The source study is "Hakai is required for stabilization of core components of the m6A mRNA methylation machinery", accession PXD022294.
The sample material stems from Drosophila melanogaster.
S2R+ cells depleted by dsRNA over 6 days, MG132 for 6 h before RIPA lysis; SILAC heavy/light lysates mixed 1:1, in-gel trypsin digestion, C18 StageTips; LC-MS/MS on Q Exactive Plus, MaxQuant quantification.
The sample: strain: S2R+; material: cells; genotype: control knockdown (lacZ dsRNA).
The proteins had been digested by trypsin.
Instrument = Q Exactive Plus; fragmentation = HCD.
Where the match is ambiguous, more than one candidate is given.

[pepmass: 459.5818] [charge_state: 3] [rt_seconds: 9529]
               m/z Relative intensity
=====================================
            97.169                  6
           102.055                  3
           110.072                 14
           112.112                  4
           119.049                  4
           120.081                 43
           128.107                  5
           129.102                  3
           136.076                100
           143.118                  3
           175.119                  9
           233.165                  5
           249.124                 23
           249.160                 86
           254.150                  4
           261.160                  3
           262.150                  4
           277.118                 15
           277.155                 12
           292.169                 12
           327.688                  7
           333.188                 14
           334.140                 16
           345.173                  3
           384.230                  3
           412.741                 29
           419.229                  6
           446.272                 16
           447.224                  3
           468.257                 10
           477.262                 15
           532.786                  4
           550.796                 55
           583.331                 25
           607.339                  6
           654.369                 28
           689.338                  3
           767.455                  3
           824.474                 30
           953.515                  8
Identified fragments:
175.119 → y1
262.150 → y2
333.188 → y3
446.272 → y4
583.331 → y5
292.169 → y5^2
654.369 → y6
327.688 → y6^2
767.455 → y7
384.230 → y7^2
824.474 → y8
412.741 → y8^2
953.515 → y9
477.262 → y9^2
550.796 → y10^2
607.339 → y11^2
277.155 → b2
468.257 → y9-H2O^2
249.160 → a2
233.165 → int(IF-CO)
249.124 → int(FE-CO)
261.160 → int(IF)
277.118 → int(FE)
334.140 → int(FEG)
447.224 → int(IFEG)
102.055 → Imm-E
110.072 → Imm-H
120.081 → Imm-F
136.076 → Imm-Y
Match: YIFEGLAHLASR (prob. 99%)
Molecular formula: C64H97N17O17
Calculated monoisotopic mass: 1375.7248 Da
Precursor mass error: -0.9 ppm
Explained intensity: 93%
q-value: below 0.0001
Residues whose order the peaks leave open: none